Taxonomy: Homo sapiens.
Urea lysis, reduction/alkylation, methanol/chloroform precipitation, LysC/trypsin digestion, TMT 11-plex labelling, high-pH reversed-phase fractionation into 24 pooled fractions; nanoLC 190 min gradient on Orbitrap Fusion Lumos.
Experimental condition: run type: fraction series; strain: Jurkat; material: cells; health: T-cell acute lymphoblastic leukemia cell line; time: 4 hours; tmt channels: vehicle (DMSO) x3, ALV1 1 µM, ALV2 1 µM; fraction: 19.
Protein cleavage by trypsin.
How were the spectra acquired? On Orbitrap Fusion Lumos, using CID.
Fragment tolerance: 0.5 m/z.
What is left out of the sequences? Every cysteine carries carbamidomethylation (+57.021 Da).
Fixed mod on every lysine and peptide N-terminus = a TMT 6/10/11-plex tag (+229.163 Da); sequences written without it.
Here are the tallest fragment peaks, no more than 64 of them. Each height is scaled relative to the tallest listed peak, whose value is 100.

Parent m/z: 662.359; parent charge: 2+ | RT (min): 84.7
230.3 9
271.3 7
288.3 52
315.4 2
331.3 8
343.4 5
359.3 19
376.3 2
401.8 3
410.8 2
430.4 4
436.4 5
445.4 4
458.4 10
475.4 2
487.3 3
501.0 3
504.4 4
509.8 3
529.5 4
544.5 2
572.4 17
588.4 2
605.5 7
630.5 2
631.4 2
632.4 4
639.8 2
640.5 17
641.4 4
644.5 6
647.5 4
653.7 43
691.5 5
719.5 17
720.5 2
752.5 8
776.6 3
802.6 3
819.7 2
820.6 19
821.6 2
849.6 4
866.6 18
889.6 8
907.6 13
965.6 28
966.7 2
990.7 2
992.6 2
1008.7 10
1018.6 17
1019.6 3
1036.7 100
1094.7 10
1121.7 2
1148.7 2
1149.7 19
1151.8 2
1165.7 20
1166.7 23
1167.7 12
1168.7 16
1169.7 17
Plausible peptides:
1) EVNFTSELR, high
PTMs: only the fixed ones
Chemical formula: C55[13C]4H95N14[15N]O19
Share of listed intensity explained: 69%
Backbone bonds with an ion: 8 of 8
Source protein: Targeting protein for Xklp2 (TPX2, Q9ULW0)
Precursor neutral mass: 1322.703 Da
Stretches of unproven order: none
Fragment assignments:
230.3 9 unassigned
271.3 7 y2-NH3
288.3 52 y2
315.4 2 unassigned
331.3 8 a1
343.4 5 unassigned
359.3 19 b1
376.3 2 unassigned
401.8 3 unassigned
410.8 2 unassigned
430.4 4 a2
436.4 5 unassigned
445.4 4 unassigned
458.4 10 b2
475.4 2 unassigned
487.3 3 y4-NH3
501.0 3 unassigned
504.4 4 y4
509.8 3 unassigned
529.5 4 unassigned
544.5 2 a3
572.4 17 b3
588.4 2 y5-NH3
605.5 7 y5
630.5 2 unassigned
631.4 2 unassigned
632.4 4 unassigned
639.8 2 unassigned
640.5 17 unassigned
641.4 4 unassigned
644.5 6 unassigned
647.5 4 unassigned
653.7 43 precursor-H2O^2
691.5 5 a4
719.5 17 b4
720.5 2 b4+i
752.5 8 y6
776.6 3 unassigned
802.6 3 b5-H2O
819.7 2 unassigned
820.6 19 b5
821.6 2 b5+i
849.6 4 y7-NH3
866.6 18 y7
889.6 8 b6-H2O
907.6 13 b6
965.6 28 y8
966.7 2 y8+i
990.7 2 unassigned
992.6 2 unassigned
1008.7 10 a7
1018.6 17 b7-H2O
1019.6 3 unassigned
1036.7 100 b7
1094.7 10 unassigned
1121.7 2 unassigned
1148.7 2 unassigned
1149.7 19 b8
1151.8 2 unassigned
1165.7 20 unassigned
1166.7 23 unassigned
1167.7 12 unassigned
1168.7 16 unassigned
1169.7 17 unassigned